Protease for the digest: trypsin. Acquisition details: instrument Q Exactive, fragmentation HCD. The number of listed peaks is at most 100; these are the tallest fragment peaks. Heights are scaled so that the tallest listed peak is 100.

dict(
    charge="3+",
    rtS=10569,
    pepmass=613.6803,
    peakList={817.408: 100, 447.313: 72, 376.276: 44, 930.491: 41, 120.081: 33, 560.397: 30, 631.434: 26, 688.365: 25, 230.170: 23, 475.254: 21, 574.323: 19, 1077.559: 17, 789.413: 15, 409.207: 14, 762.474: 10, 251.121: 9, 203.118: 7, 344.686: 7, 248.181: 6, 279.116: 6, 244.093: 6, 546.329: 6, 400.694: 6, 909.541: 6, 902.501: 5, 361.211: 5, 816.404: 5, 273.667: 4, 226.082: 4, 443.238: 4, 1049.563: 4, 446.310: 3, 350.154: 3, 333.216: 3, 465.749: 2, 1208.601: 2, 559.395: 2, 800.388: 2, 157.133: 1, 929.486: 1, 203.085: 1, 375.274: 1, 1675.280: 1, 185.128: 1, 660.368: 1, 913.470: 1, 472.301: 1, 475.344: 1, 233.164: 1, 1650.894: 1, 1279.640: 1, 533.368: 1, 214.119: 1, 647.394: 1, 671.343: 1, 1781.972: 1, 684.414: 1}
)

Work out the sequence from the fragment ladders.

Precursor record: m/z 613.6803 | charge 3+ | neutral mass 1838.019 Da.

y ladder, starting at 19.018 for water plus a proton, read from the C-terminus:
y1 376.276: +357.258 = K(+229.16)
y2 447.313: +71.037 = A
y3 560.397: +113.084 = L/I
y4 631.434: +71.037 = A
y5 762.474: +131.040 = M
y6 909.541: +147.067 = F
End of the y ladder to MH+: 929.49 = an unresolved gap

b ladder from the N-terminus, baseline proton = 1.007:
b1 361.211: +360.204 = M with the terminal +229.16
b2 475.254: +114.043 = N
b3 574.323: +99.069 = V
b4 688.365: +114.042 = N
b5 817.408: +129.043 = E
b6 930.491: +113.083 = L/I
b7 1077.559: +147.068 = F
b8 1208.601: +131.042 = M
b9 1279.640: +71.039 = A
From the last b ion to the whole peptide (MH+ - H2O): 541.38 = an unresolved gap

Match = [TMT6plex]-MNVNEIFMAIAK[TMT6plex], mass (calc.) = 1838.020 Da. The masses do not tell L from I, so that choice is not read from the ladders.

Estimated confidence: 0.99
Interpreted peaks: 120.081 imm F; 157.133 internal AI-CO; 185.128 internal AI; 203.085 internal MA; 214.119 internal NV; 226.082 internal NE-H2O; 230.170 tag ion; 244.093 internal NE; 251.121 internal FM-CO; 279.116 internal FM; 333.216 a_1; 350.154 internal FMA; 361.211 b_1; 376.276 y_1; 447.313 y_2; 475.254 b_2; 546.329 a_3; 560.397 y_3; 574.323 b_3; 631.434 y_4; 660.368 a_4; 671.343 b_4-NH3; 688.365 b_4; 762.474 y_5; 789.413 a_5; 800.388 b_5-NH3; 817.408 b_5; 902.501 a_6; 909.541 y_6; 913.470 b_6-NH3; 930.491 b_6; 1049.563 a_7; 1077.559 b_7; 1208.601 b_8; 1279.640 b_9